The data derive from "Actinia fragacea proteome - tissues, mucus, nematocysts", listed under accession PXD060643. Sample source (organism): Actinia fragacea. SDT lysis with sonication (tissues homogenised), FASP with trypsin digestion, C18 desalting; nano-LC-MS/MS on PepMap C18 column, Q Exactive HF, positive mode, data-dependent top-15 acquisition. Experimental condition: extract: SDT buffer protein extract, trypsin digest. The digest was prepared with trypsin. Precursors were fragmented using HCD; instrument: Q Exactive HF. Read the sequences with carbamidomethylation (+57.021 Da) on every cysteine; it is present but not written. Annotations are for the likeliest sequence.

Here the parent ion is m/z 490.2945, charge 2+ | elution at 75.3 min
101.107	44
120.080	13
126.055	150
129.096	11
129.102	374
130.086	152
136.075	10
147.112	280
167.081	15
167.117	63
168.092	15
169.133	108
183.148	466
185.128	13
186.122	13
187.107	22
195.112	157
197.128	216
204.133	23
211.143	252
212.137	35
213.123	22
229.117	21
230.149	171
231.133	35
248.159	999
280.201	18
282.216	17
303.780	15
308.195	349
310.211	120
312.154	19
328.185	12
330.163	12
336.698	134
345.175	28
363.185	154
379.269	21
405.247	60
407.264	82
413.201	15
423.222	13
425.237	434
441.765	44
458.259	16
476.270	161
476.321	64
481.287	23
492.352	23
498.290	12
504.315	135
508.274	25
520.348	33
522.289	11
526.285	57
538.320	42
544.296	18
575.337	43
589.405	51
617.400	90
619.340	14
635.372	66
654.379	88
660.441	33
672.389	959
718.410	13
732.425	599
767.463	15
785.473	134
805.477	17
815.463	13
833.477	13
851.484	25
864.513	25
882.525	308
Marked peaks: 147.112 y1, 248.159 y2, 363.185 y3, 476.270 y4, 575.337 y5, 672.389 y6, 336.698 y6^2+, 785.473 y7, 882.525 y8, 441.765 y8^2+, 195.112 b2, 308.195 b3, 405.247 b4, 504.315 b5, 617.400 b6, 732.425 b7, 833.477 b8, 129.102 y1-H2O, 130.086 y1-NH3, 230.149 y2-H2O, 231.133 y2-NH3, 345.175 y3-H2O, 458.259 y4-H2O, 654.379 y6-H2O, 328.185 y6-NH3^2+, 767.463 y7-H2O, 864.513 y8-H2O, 815.463 b8-H2O, 167.117 a2, 280.201 a3, 476.321 a5, 589.405 a6, 805.477 a8, 481.287 precursor-H2O^2+, 169.133 int PV-CO, 183.148 int PL-CO, 197.128 int PV, 211.143 int PL, 229.117 int ID, 310.211 int LPV, 312.154 int IDT-H2O, 330.163 int IDT, 407.264 int PLPV, 425.237 int PVID, 520.348 int PLPVI, 526.285 int PVIDT, 635.372 int PLPVID, 101.107 immonium K
Rank 1: PPLPVIDTK 0.99
Chemical formula: C46H78N10O13
Theoretical neutral mass: 978.5750 Da
Precursor error: -0.5 ppm
Explained intensity: 92%
Backbone bonds with an ion: 8 of 8
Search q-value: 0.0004
Protein: Uncharacterized protein LOC116308182 (LOC116308182, A0A6P8J442)
Neutral mass: 978.574 Da
Peptide ends: one end was not made by the enzyme
Residues the ladder does not order: none